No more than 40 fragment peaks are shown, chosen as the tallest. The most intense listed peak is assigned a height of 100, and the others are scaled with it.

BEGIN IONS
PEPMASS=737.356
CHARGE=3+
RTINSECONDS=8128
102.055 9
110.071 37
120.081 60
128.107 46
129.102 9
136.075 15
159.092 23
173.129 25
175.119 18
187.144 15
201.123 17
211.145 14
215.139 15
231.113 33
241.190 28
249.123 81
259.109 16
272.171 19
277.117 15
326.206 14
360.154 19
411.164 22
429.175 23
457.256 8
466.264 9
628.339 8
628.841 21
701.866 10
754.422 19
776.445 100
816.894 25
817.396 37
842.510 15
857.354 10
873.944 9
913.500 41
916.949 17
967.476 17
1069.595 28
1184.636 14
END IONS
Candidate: EFTSIDDFWGVHPFFIPR
Assignment confidence: 90%
Chemical formula: C108H144N24O27; Theoretical neutral mass: 2209.0633 Da; Backbone bonds with an ion: 10 of 17; Neutral mass: 2209.046 Da
Annotated peaks: 102.055 = a1 | 110.071 = imm H | 120.081 = imm F | 159.092 = imm W | 173.129 = int(SI-CO) | 175.119 = y1 | 201.123 = int(SI) | 211.145 = int(IP) | 249.123 = a2 | 259.109 = b2-H2O | 272.171 = y2 | 277.117 = b2 | 360.154 = b3-H2O | 457.256 = y7 2+ | 628.339 = y10 2+ | 701.866 = y11 2+ | 776.445 = y6 | 816.894 = y13 2+ | 817.396 = y13 2+ M+1 | 913.500 = y7 | 916.949 = y15 2+ | 967.476 = y16 2+ | 1069.595 = y9

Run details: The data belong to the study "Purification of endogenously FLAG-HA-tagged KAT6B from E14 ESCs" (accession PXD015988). Taxon: Mus musculus. The sample: strain: E14 embryonic stem cells; material: nuclear extract; genotype: endogenous N-terminal FLAG-HA-tagged Kat6b; treatment: FLAG affinity purification, bait KAT6B; extract: anti-FLAG pull-down eluate, in-gel trypsin digest. The peptides result from digestion with trypsin. Recorded with HCD fragmentation (instrument: Orbitrap Fusion Lumos).